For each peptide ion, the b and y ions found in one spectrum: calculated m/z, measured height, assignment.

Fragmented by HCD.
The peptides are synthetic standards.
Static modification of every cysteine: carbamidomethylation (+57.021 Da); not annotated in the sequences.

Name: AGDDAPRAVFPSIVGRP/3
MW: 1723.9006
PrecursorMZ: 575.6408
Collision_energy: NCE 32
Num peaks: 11
129.0659 50 b2
244.0928 80 b3
272.1717 20 y2
359.1198 120 b4
430.1569 70 b5
599.8564 110 y11^2+
648.3828 999 y12^2+
683.9013 120 y13^2+
741.4148 60 y14^2+
798.9283 30 y15^2+
827.4390 30 y16^2+

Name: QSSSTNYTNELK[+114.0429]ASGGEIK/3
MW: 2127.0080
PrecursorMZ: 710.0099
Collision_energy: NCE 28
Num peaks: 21
147.1128 210 y1
216.0979 230 b2
260.1969 190 y2
452.2484 320 y8^2+
503.2824 230 y5
508.7904 270 y9^2+
590.3144 539 y6
630.3331 100 y11^2+
661.3515 999 y7
680.8570 300 y12^2+
762.3887 230 y13^2+
819.4101 280 y14^2+
869.9340 200 y15^2+
903.4894 569 y8
913.4500 180 y16^2+
956.9660 240 y17^2+
1000.4820 160 y18^2+
1016.5735 250 y9
1145.6161 130 y10
1259.6591 160 y11
1360.7067 120 y12

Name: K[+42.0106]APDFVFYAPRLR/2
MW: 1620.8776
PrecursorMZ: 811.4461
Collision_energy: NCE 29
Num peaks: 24
175.1190 110 y1
242.1499 140 b2
288.2030 10 y2
454.2296 30 b4
461.7665 30 y7^2+
511.3007 20 y8^2+
541.3569 60 y4
584.8349 999 y9^2+
601.2980 30 b5
612.3940 60 y5
642.3484 10 y10^2+
690.8748 759 y11^2+
700.3665 30 b6
726.3933 110 y12^2+
775.4573 60 y6
847.4349 10 b7
922.5258 120 y7
1010.4982 10 b8
1021.5942 60 y8
1081.5353 20 b9
1168.6626 50 y9
1334.6892 10 b11
1380.7423 120 y11
1447.7732 30 b12

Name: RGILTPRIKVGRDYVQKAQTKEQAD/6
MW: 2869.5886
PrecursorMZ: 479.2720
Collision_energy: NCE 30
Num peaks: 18
134.0448 559 y1
205.0819 190 y2
214.1299 160 b2
271.1765 60 b5^2+
327.2139 999 b3
333.1405 20 y3
397.7534 30 b7^2+
410.1958 10 y7^2+
440.2980 819 b4
488.3037 50 b13^3+
575.6809 80 b15^3+
590.2780 20 y5
612.6464 50 y16^3+
618.3671 170 b16^3+
661.0654 70 b17^3+
691.3257 60 y6
819.3843 50 y7
890.4214 40 y8

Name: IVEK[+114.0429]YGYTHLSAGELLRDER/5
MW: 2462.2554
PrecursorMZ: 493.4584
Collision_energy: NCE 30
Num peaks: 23
175.1190 60 y1
213.1598 150 b2
292.6738 10 b4^2+
304.1616 430 y2
401.2325 60 y6^2+
419.1885 10 y3
465.9161 180 y12^3+
494.2645 120 y8^2+
499.5987 120 y13^3+
529.7831 80 y9^2+
553.9531 70 y14^3+
572.9603 460 y15^3+
573.2991 999 y10^2+
627.3148 509 y16^3+
629.8411 420 y11^2+
630.3316 260 b16^3+
698.3706 210 y12^2+
708.0274 120 y17^3+
748.8944 110 y13^2+
751.0416 20 y18^3+
830.4261 30 y14^2+
858.9368 110 y15^2+
940.4685 70 y16^2+

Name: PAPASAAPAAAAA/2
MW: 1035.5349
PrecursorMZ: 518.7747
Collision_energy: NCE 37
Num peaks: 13
161.0921 559 y2
169.0972 130 b2
232.1292 50 y3
266.1499 30 b3
337.1870 40 b4
424.2191 110 b5
471.2562 40 y6
495.2562 400 b6
566.2933 649 b7
663.3461 70 b8
734.3832 899 b9
805.4203 999 b10
876.4574 280 b11

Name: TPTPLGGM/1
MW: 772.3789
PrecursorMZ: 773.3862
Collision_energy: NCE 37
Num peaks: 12
150.0583 170 y1
199.1077 679 b2
207.0798 210 y2
264.1013 220 y3
300.1554 230 b3
377.1853 270 y4
397.2082 70 b4
474.2381 999 y5
510.2922 40 b5
575.2858 90 y6
624.3351 10 b7
672.3385 30 y7